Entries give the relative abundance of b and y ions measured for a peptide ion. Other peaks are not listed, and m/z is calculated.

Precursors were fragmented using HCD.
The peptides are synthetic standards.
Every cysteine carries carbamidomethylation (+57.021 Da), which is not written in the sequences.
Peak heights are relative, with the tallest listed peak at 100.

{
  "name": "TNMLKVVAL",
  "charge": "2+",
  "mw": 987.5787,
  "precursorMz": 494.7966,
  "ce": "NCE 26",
  "peaks": [[216.098, 100.0, "b2"], [203.139, 77.9, "y2"], [132.102, 73.7, "y1"], [773.495, 70.4, "y7"], [786.454, 55.0, "b7"], [857.491, 49.0, "b8"], [642.455, 46.0, "y6"], [687.386, 34.2, "b6"], [529.371, 31.6, "y5"], [347.138, 30.2, "b3"], [460.222, 14.1, "b4"], [887.538, 6.2, "y8"], [588.317, 6.0, "b5"], [429.249, 5.7, "b8²⁺"], [302.207, 4.5, "y3"], [393.731, 3.5, "b7²⁺"], [444.273, 3.5, "y8²⁺"], [387.251, 3.5, "y7²⁺"], [401.276, 2.6, "y4"], [344.197, 2.1, "b6²⁺"]]
}

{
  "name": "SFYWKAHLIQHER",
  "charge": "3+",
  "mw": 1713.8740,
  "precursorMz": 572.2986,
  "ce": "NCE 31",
  "peaks": [[740.894, 100.0, "y11²⁺"], [659.362, 69.5, "y10²⁺"], [566.323, 52.9, "y9²⁺"], [569.279, 41.6, "y4"], [235.108, 39.1, "b2"], [682.363, 35.5, "y5"], [795.447, 19.0, "y6"], [502.275, 18.4, "y8²⁺"], [1003.543, 18.2, "y8"], [932.506, 16.8, "y7"], [441.220, 16.2, "y3"], [466.757, 15.7, "y7²⁺"], [175.119, 12.9, "y1"], [517.266, 11.1, "b8²⁺"], [460.724, 9.4, "b7²⁺"], [398.171, 9.2, "b3"], [398.227, 7.8, "y6²⁺"], [920.441, 6.5, "b7"], [304.162, 4.8, "y2"], [1131.638, 4.7, "y9"], [341.685, 4.7, "y5²⁺"], [814.428, 3.0, "y12²⁺"], [783.382, 2.5, "b6"], [584.250, 2.2, "b4"], [1033.525, 1.8, "b8"], [221.114, 1.3, "y3²⁺"], [285.143, 1.2, "y4²⁺"], [573.808, 1.1, "b9²⁺"], [1146.609, 0.9, "b9"], [706.367, 0.8, "b11²⁺"], [770.888, 0.8, "b12²⁺"], [637.838, 0.6, "b10²⁺"], [712.345, 0.5, "b5"]]
}

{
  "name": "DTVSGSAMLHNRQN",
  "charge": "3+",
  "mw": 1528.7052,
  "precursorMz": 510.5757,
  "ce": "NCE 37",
  "peaks": [[133.061, 100.0, "y1"], [217.082, 31.2, "b2"], [668.322, 23.0, "y5"], [531.263, 16.2, "y4"], [607.788, 13.9, "y11²⁺"], [781.406, 12.7, "y6"], [334.665, 7.4, "y5²⁺"], [912.447, 6.4, "y7"], [564.272, 4.7, "y10²⁺"], [657.323, 4.4, "y12²⁺"], [391.207, 4.2, "y6²⁺"], [417.220, 3.6, "y3"], [535.762, 3.3, "y9²⁺"], [492.246, 2.9, "y8²⁺"], [456.727, 2.7, "y7²⁺"], [983.484, 2.6, "y8"], [261.119, 1.6, "y2"], [316.150, 1.4, "b3"]]
}

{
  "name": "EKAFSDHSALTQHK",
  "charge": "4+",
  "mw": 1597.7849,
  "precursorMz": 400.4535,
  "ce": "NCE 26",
  "peaks": [[562.278, 100.0, "y10²⁺"], [147.113, 52.9, "y1"], [484.900, 44.3, "b13³⁺"], [513.278, 43.3, "y4"], [392.719, 34.5, "y7²⁺"], [635.812, 31.6, "y11²⁺"], [461.249, 31.2, "y8²⁺"], [284.172, 30.6, "y2"], [447.890, 25.3, "y12³⁺"], [412.230, 21.6, "y3"], [563.282, 21.4, "b5"], [307.835, 19.5, "y8³⁺"], [487.222, 18.4, "b9²⁺"], [543.764, 17.3, "b10²⁺"], [424.211, 15.9, "y11³⁺"], [257.143, 13.4, "y4²⁺"], [490.588, 13.1, "y13³⁺"], [518.762, 11.9, "y9²⁺"], [626.362, 11.8, "y5"], [678.309, 9.3, "b6"], [346.177, 8.4, "y9³⁺"], [784.431, 7.5, "y7"], [313.685, 6.4, "y5²⁺"]]
}

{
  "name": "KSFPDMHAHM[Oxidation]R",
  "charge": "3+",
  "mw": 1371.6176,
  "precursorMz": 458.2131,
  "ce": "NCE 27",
  "peaks": [[505.718, 100.0, "y8²⁺"], [622.769, 88.6, "y10²⁺"], [399.679, 75.0, "y6²⁺"], [579.253, 43.2, "y9²⁺"], [530.250, 35.2, "y4"], [575.282, 24.6, "b5"], [175.119, 19.5, "y1"], [459.213, 17.7, "y3"], [334.158, 13.6, "y5²⁺"], [1010.430, 11.2, "y8"], [667.309, 10.9, "y5"], [422.195, 10.6, "b7²⁺"], [706.323, 9.6, "b6"], [363.203, 5.2, "b3"], [798.350, 4.6, "y6"], [457.192, 4.3, "y7²⁺"], [216.134, 4.1, "b2"], [265.629, 3.7, "y4²⁺"], [322.154, 3.5, "y2"], [913.377, 2.8, "y7"]]
}

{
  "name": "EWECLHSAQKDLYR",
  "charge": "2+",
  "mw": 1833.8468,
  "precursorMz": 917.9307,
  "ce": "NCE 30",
  "peaks": [[980.516, 100.0, "y8"], [1117.575, 87.0, "y9"], [451.266, 55.7, "y3"], [893.484, 41.6, "y7"], [695.848, 34.7, "y11²⁺"], [760.370, 30.1, "y12²⁺"], [175.119, 24.0, "y1"], [855.345, 21.1, "b6"], [1230.659, 20.2, "y10"], [853.409, 19.8, "y13²⁺"], [559.291, 19.3, "y9²⁺"], [822.447, 19.0, "y6"], [566.293, 18.3, "y4"], [316.129, 14.3, "b2"], [694.388, 14.1, "y5"], [1390.690, 13.4, "y11"], [445.172, 11.7, "b3"], [942.377, 11.4, "b7"], [605.202, 10.4, "b4"], [338.182, 10.3, "y2"], [615.833, 9.0, "y10²⁺"], [1384.595, 8.6, "b11"], [718.286, 7.9, "b5"], [1519.732, 6.5, "y12"], [1013.415, 5.1, "b8"], [1141.473, 4.8, "b9"], [1660.742, 4.1, "b13"], [1269.568, 3.7, "b10"], [1497.679, 1.9, "b12"], [490.762, 1.9, "y8²⁺"]]
}

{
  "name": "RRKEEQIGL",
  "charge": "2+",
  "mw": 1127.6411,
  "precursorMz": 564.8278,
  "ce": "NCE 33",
  "peaks": [[414.228, 100.0, "b6²⁺"], [350.198, 63.3, "b5²⁺"], [499.281, 53.1, "b8²⁺"], [470.770, 46.9, "b7²⁺"], [699.390, 17.7, "b5"], [816.446, 16.7, "y7"], [189.123, 16.0, "y2"], [313.210, 13.0, "b2"]]
}

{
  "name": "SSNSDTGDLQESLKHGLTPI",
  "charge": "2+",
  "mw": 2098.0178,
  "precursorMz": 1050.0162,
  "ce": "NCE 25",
  "peaks": [[935.943, 100.0, "b18²⁺"], [229.155, 64.2, "y2"], [804.933, 25.9, "y15²⁺"], [885.419, 24.2, "b17²⁺"], [330.202, 20.8, "y3"], [1094.620, 20.1, "y10"], [765.462, 19.2, "y7"], [764.269, 17.9, "b8"], [637.367, 17.8, "y6"], [1335.763, 17.0, "y12"], [962.984, 16.7, "y18²⁺"], [965.578, 16.1, "y9"], [1222.679, 14.3, "y11"], [905.963, 13.8, "y17²⁺"], [592.221, 12.7, "b6"], [1005.412, 12.0, "b10"], [1769.830, 11.7, "b17"], [376.146, 10.5, "b4"], [1870.878, 10.3, "b18"], [1134.455, 7.4, "b11"]]
}

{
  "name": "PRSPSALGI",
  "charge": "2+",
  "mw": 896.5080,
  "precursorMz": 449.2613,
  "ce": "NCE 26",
  "peaks": [[709.399, 100.0, "b7"], [596.315, 73.8, "b6"], [189.123, 66.2, "y2"], [766.421, 54.6, "b8"], [132.102, 23.1, "y1"], [383.714, 10.5, "b8²⁺"], [302.207, 8.1, "y3"], [298.661, 8.1, "b6²⁺"], [355.203, 6.5, "b7²⁺"], [525.278, 5.3, "b5"], [254.161, 2.8, "b2"], [263.143, 1.1, "b5²⁺"], [800.462, 1.0, "y8"], [557.329, 0.7, "y6"], [373.245, 0.7, "y4"], [644.361, 0.6, "y7"]]
}